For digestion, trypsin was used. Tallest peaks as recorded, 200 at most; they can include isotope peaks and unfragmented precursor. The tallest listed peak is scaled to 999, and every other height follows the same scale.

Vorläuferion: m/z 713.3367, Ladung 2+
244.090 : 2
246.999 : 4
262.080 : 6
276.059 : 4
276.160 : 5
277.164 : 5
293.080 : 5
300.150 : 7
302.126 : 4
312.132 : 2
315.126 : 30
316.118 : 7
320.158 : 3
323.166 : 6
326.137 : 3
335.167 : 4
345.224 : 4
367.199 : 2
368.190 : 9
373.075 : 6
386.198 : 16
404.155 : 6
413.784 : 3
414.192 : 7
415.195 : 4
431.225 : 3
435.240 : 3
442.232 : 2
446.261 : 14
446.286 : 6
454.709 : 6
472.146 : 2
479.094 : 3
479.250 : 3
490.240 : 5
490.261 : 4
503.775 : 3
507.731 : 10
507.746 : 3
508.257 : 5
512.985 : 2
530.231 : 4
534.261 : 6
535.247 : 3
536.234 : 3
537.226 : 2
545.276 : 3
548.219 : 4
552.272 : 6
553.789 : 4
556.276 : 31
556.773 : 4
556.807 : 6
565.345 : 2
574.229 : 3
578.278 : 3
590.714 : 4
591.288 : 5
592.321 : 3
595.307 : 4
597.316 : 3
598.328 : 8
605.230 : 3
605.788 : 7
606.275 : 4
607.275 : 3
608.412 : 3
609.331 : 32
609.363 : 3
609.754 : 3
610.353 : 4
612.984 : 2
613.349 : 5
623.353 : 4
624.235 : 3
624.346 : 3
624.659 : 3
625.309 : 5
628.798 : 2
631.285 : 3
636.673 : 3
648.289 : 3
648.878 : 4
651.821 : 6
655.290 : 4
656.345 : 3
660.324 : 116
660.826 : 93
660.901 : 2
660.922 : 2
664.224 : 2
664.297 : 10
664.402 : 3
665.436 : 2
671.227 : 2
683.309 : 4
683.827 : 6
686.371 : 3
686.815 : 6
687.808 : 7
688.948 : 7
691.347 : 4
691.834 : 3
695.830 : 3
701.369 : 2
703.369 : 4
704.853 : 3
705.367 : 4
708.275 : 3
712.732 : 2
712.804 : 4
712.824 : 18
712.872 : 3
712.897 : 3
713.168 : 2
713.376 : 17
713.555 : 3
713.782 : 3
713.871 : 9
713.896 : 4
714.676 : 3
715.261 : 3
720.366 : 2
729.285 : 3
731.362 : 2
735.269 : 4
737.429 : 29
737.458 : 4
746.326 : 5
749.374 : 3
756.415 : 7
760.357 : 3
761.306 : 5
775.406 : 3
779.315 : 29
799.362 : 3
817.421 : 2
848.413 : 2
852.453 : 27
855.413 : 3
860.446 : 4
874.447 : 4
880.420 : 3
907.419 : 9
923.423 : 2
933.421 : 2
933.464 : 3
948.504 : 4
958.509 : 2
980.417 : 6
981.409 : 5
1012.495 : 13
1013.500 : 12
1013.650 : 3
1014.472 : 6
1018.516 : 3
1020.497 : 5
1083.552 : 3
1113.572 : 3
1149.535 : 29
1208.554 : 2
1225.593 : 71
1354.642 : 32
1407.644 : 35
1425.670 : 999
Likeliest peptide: AENVC(cam)DKYGITR - 99%
Modifications: carbamidomethylation on C5
Calculated monoisotopic mass: 1424.6718 Da
Explained intensity: 60%
Backbone bonds with an ion: 8 of 11
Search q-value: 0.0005
Neutral mass: 1424.659 Da
Peptide ends: one end was not made by the enzyme
Order taken from the database: G9-R12
Labelled peaks: y4 at 446.261 | y5 at 609.331 | y6 at 737.429 | y7 at 852.453 | y8 at 1012.495 | y9^2+ at 556.276 | y10 at 1225.593 | y11 at 1354.642 | b3 at 315.126 | b4 at 414.192 | b5 at 574.229 | b8 at 980.417 | y10-17 at 1208.554 | a4 at 386.198 | parent at 1425.670 | b4 M+1 at 415.195 | y9^2+ M+1 at 556.773 | y8 M+1 at 1013.500